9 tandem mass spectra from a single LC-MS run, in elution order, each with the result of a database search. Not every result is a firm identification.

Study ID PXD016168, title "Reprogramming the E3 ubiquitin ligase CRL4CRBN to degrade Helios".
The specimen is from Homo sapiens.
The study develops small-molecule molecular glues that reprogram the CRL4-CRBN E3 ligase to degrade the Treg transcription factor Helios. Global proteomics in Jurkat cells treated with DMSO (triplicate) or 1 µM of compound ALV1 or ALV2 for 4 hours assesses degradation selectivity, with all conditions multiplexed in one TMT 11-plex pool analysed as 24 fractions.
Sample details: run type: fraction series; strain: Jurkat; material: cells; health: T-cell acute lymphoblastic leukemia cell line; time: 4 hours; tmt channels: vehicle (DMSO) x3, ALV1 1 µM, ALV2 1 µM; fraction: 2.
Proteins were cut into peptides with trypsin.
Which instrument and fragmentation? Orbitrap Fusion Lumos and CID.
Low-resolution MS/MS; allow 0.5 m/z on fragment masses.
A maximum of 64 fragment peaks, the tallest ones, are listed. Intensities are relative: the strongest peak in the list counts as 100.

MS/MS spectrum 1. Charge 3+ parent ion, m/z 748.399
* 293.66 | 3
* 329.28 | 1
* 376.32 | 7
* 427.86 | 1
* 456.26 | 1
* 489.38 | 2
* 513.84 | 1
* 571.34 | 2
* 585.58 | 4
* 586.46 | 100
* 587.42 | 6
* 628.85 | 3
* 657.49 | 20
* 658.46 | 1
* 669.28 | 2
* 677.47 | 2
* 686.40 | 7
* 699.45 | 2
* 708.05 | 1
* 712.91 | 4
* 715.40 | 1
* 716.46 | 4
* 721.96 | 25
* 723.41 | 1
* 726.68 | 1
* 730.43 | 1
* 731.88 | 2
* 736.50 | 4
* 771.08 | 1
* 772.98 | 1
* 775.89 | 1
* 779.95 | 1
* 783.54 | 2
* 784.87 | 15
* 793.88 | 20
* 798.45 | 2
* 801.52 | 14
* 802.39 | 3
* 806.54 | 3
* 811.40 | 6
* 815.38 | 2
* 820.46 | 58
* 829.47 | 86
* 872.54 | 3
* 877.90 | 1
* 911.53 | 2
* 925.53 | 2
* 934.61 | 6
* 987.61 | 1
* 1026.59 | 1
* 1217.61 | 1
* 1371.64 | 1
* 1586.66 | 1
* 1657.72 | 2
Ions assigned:
376.32	y(1)
586.46	y(3)
293.66	y(3)++
657.49	y(4)
801.52	y(6)
872.54	y(7)
987.61	y(8)
1217.61	y(10)
699.45	b(4)
798.45	b(5)
911.53	b(6)
1026.59	b(7)
628.85	b(9)++
1371.64	b(10)
686.40	b(10)++
721.96	b(11)++
793.88	b(13)++
1657.72	b(14)
829.47	b(14)++
783.54	y(6)-H2O
712.91	b(11)-H2O++
784.87	b(13)-H2O++
820.46	b(14)-H2O++
587.42	y(3) 13C
658.46	y(4) 13C
802.39	y(6) 13C
Best hit: K(tmt)PEDVLDDDDAGSAPLK(tmt)
Estimated confidence: 70%
Other contenders: (tmt)-KPEDVLDDDDAGSAPLK(tmt) (30%)
Neutral mass: 2242.175 Da

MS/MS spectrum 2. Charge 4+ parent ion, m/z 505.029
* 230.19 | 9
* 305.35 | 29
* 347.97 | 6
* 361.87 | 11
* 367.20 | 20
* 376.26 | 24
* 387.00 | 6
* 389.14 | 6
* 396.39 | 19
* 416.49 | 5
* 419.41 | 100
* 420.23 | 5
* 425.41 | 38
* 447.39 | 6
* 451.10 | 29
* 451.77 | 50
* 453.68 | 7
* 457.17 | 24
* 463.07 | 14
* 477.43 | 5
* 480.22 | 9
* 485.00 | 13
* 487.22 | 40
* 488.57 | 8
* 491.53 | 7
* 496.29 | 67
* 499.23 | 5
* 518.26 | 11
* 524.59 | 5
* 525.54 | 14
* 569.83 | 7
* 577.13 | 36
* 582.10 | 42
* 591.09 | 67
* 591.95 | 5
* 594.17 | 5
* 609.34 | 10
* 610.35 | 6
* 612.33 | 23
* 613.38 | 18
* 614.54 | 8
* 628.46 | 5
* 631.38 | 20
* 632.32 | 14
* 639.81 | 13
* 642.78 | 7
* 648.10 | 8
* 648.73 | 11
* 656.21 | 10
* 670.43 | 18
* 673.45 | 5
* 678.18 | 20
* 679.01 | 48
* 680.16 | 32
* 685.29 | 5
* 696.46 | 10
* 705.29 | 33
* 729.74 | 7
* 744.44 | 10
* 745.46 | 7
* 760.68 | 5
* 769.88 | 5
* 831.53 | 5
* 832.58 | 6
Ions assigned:
389.14	y(3)
518.26	y(4)
631.38	y(5)
744.44	y(6)
831.53	y(7)
416.49	y(7)++
485.00	y(8)++
591.09	y(10)++
648.73	y(11)++
705.29	y(12)++
367.20	b(1)
480.22	b(2)
609.34	b(3)
305.35	b(3)++
419.41	b(5)++
525.54	b(7)++
396.39	b(8)+++
425.41	b(9)+++
463.07	b(10)+++
361.87	b(4)++ or y(9)+++
Best hit: (tmt)-HLEIN(deam)PDHSIIETLR
Estimated confidence: 95%
Neutral mass: 2016.087 Da

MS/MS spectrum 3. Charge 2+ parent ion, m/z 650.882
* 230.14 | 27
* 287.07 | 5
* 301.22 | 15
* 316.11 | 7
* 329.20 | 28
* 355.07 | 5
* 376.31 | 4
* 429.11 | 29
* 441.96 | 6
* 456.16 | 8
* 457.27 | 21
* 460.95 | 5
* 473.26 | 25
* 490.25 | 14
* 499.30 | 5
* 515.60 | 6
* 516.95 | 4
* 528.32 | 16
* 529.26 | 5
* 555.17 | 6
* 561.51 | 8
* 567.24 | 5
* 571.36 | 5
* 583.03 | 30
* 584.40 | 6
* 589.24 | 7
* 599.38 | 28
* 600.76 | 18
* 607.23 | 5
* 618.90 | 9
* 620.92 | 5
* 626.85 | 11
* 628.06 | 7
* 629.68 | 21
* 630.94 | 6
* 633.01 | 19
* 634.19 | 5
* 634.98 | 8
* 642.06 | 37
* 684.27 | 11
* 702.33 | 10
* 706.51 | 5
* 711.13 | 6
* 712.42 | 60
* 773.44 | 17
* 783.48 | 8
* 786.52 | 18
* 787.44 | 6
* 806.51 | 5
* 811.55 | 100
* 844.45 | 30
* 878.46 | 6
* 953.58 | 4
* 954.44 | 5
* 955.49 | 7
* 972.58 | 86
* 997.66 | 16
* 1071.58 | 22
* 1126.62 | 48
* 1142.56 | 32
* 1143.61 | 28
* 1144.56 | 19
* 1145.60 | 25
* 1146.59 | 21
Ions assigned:
490.25	y(3)
589.24	y(4)
702.33	y(5)
773.44	y(6)
844.45	y(7)
972.58	y(8)
329.20	b(1)
457.27	b(2)
528.32	b(3)
599.38	b(4)
712.42	b(5)
811.55	b(6)
997.66	b(7)
1126.62	b(8)
287.07	y(2)-NH3
473.26	y(3)-NH3
954.44	y(8)-H2O
955.49	y(8)-NH3
301.22	a(1)
783.48	a(6)
642.06	p-H2O++
529.26	b(3) 13C
Best hit: (tmt)-VQAALVWER
Estimated confidence: 99%
Neutral mass: 1299.749 Da

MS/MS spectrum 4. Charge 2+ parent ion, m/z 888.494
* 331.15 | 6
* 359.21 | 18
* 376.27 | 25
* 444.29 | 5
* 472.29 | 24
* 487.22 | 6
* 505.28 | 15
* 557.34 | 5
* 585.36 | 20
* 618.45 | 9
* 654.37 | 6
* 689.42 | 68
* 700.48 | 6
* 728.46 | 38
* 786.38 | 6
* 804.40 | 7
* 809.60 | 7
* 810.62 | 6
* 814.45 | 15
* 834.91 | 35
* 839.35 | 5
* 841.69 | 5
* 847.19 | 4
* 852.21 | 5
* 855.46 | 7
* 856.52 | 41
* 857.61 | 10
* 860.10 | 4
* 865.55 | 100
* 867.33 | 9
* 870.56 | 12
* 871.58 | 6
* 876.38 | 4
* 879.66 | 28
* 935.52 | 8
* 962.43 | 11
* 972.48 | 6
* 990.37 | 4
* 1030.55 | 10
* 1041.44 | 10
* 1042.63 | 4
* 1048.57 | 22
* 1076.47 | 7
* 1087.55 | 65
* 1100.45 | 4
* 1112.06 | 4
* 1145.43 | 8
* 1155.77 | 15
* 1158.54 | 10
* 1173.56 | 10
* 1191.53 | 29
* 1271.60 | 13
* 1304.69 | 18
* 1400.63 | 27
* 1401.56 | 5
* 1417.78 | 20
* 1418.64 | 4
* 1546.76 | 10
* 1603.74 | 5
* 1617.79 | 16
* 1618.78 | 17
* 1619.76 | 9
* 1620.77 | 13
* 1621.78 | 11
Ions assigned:
376.27	y(1)
505.28	y(2)
618.45	y(3)
689.42	y(4)
804.40	y(5)
962.43	y(7)
1076.47	y(8)
1191.53	y(9)
1304.69	y(10)
1417.78	y(11)
359.21	b(1)
472.29	b(2)
585.36	b(3)
700.48	b(4)
814.45	b(5)
972.48	b(7)
1087.55	b(8)
1158.54	b(9)
1271.60	b(10)
1400.63	b(11)
487.22	y(2)-H2O
1173.56	y(9)-H2O
331.15	a(1)
444.29	a(2)
557.34	a(3)
879.66	p-H2O++
1401.56	b(11) 13C
1418.64	y(11) 13C
Best hit: (tmt)-ELIS(fo)NASDALEK(tmt)
Estimated confidence: 80%
Other contenders: (tmt)-ELISNAS(fo)DALEK(tmt) (10%)
Neutral mass: 1774.973 Da

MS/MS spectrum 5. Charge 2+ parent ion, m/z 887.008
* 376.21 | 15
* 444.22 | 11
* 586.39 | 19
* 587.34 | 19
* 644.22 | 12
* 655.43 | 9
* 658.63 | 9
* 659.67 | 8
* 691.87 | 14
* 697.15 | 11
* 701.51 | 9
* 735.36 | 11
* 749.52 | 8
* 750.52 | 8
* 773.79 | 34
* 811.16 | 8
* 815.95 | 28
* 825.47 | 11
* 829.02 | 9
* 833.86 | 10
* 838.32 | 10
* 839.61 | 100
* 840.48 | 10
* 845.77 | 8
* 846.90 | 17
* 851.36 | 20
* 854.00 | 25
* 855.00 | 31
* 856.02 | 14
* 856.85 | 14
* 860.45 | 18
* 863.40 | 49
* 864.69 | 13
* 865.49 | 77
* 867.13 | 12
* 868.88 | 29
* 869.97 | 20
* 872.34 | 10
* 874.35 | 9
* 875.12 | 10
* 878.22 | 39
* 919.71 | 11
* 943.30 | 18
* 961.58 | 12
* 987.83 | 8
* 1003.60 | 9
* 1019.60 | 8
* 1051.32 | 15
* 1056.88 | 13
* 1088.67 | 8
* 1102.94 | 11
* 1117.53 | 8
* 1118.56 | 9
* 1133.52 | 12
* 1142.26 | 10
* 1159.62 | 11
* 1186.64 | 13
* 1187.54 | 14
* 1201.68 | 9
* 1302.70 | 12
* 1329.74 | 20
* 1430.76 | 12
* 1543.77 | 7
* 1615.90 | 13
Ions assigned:
444.22	y(4)
1201.68	y(12)
1302.70	y(13)
1430.76	y(14)
872.34	b(6)
1329.74	b(11)
878.22	p-H2O++
Best hit: (tmt)-IQTSVNALSADVLGR
Estimated confidence: 85%
Neutral mass: 1772.001 Da

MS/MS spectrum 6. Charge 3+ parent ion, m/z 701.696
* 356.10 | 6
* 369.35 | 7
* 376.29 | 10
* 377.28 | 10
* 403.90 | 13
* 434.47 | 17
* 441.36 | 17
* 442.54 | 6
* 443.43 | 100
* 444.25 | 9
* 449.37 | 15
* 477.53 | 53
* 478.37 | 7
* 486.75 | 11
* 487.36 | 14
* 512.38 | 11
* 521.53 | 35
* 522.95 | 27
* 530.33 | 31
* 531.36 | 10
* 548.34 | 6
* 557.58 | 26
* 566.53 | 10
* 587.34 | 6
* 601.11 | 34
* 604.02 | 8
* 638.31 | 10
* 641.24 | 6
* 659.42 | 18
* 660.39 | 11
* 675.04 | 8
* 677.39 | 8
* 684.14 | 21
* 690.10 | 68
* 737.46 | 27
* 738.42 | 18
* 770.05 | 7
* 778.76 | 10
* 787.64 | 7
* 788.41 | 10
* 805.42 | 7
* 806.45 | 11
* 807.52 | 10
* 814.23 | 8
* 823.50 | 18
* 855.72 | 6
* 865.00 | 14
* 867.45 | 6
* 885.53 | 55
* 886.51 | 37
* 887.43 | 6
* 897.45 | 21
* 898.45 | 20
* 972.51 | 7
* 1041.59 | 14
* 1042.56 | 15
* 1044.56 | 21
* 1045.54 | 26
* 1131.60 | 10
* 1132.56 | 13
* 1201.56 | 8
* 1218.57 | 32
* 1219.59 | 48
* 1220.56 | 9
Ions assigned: -
Best hit: unassigned
Neutral mass: 2102.066 Da

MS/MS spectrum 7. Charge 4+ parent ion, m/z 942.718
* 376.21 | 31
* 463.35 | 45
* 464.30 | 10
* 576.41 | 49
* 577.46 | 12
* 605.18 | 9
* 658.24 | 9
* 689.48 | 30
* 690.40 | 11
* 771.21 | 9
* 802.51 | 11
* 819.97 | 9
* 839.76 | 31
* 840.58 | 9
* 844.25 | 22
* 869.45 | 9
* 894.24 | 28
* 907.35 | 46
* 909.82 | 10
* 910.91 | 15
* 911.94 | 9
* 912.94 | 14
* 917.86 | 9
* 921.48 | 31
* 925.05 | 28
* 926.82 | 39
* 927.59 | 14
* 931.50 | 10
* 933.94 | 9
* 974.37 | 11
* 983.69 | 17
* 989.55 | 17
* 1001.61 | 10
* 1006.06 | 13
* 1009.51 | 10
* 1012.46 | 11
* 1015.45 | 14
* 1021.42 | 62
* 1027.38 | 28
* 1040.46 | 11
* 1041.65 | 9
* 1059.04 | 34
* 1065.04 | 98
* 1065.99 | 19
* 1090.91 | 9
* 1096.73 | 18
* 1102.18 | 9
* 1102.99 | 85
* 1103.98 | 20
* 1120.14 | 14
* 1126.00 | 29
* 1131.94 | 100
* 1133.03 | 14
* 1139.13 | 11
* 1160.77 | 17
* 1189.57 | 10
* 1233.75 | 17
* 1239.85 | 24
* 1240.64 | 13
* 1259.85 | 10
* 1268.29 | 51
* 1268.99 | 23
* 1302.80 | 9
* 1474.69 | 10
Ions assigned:
376.21	y(1)
463.35	y(2)
576.41	y(3)
689.48	y(4)
802.51	y(5)
1233.75	y(10)
921.48	b(6)
1131.94	b(18)++
1160.77	b(19)++
1239.85	b(21)++
1268.29	b(22)++
1302.80	b(23)++
1474.69	b(27)-H2O++
464.30	y(2) 13C
577.46	y(3) 13C
690.40	y(4) 13C
Best hit: (tmt)-EAESC(cam)DC(cam)LQGFQLTHSLGGGTGS(-h2o)GM(ox)GTLLISK(tmt)
Estimated confidence: 15%
Other contenders: (tmt)-EAESC(cam)DC(cam)LQGFQLTHSLGGGTGSGM(ox)GT(-h2o)LLISK(tmt) (15%)
Neutral mass: 3766.843 Da

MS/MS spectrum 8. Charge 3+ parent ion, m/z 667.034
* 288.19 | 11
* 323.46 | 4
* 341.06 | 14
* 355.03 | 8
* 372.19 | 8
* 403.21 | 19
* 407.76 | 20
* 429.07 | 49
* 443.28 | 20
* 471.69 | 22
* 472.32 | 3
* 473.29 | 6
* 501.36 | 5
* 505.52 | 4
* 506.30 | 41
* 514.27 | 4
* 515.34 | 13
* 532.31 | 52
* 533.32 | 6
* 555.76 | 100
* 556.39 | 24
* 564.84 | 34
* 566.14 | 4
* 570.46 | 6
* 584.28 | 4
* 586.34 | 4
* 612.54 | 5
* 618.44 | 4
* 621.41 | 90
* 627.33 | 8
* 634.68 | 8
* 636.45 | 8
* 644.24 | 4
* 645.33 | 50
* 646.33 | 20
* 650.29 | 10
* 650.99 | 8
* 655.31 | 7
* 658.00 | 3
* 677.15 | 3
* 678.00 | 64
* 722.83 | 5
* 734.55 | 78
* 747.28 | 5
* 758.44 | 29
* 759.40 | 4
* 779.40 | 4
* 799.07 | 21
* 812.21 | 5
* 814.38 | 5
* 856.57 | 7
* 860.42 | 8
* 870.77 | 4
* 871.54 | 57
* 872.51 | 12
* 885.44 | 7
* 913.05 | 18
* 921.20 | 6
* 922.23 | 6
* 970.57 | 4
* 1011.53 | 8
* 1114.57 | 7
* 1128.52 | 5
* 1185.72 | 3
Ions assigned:
288.19	y(2)
403.21	y(3)
645.33	y(5)
758.44	y(6)
871.54	y(7)
970.57	y(8)
1114.57	y(10)
1185.72	y(11)
372.19	b(5)++
814.38	b(6)
407.76	b(6)++
885.44	b(7)
471.69	b(8)++
1128.52	b(10)
564.84	b(10)++
621.41	b(11)++
678.00	b(12)++
799.07	b(14)++
856.57	b(15)++
913.05	b(16)++
627.33	y(5)-H2O
1011.53	b(9)-H2O
506.30	b(9)-H2O++
555.76	b(10)-H2O++
443.28	b(2)-H2O or b(7)++
515.34	b(9)++ or y(4)-NH3
532.31	y(4) or b(3)
734.55	y(14)++ or b(13)++
759.40	y(6) 13C
872.51	y(7) 13C
Best hit: (tmt)-AC(cam)ANPAAGSVILLEN(deam)LR
Estimated confidence: 98%
Neutral mass: 1998.080 Da

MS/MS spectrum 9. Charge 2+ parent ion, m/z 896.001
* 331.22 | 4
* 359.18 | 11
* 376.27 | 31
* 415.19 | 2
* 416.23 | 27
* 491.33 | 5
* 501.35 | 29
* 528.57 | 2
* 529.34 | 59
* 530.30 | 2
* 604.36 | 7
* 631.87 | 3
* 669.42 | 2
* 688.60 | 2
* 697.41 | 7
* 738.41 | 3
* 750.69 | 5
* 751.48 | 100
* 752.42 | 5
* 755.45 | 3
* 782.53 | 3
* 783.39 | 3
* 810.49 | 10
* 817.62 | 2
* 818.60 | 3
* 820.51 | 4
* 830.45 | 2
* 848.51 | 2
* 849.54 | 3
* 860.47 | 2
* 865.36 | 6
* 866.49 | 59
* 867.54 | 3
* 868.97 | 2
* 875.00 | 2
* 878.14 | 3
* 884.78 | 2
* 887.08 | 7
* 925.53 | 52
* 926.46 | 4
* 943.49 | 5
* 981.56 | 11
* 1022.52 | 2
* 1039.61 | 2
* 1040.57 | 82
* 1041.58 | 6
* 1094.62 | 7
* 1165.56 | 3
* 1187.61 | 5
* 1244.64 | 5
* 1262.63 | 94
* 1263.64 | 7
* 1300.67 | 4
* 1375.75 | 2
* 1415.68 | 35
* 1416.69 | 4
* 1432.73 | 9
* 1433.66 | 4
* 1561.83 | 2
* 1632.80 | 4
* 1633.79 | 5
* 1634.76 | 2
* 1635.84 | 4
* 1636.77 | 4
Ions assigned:
376.27	y(1)
491.33	y(2)
604.36	y(3)
751.48	y(4)
866.49	y(5)
981.56	y(6)
1094.62	y(7)
1165.56	y(8)
1262.63	y(9)
631.87	y(9)++
1375.75	y(10)
1432.73	y(11)
359.18	b(1)
416.23	b(2)
529.34	b(3)
697.41	b(5)
810.49	b(6)
925.53	b(7)
1040.57	b(8)
1187.61	b(9)
1300.67	b(10)
1415.68	b(11)
848.51	y(5)-H2O
849.54	y(5)-NH3
1244.64	y(9)-H2O
1022.52	b(8)-H2O
331.22	a(1)
501.35	a(3)
669.42	a(5)
782.53	a(6)
887.08	p-H2O++
530.30	b(3) 13C
752.42	y(4) 13C
867.54	y(5) 13C
926.46	b(7) 13C
1041.58	b(8) 13C
1263.64	y(9) 13C
1416.69	b(11) 13C
1433.66	y(11) 13C
Best hit: (tmt)-EGIPALDN(deam)FLDK(tmt)
Estimated confidence: 99%
Neutral mass: 1789.987 Da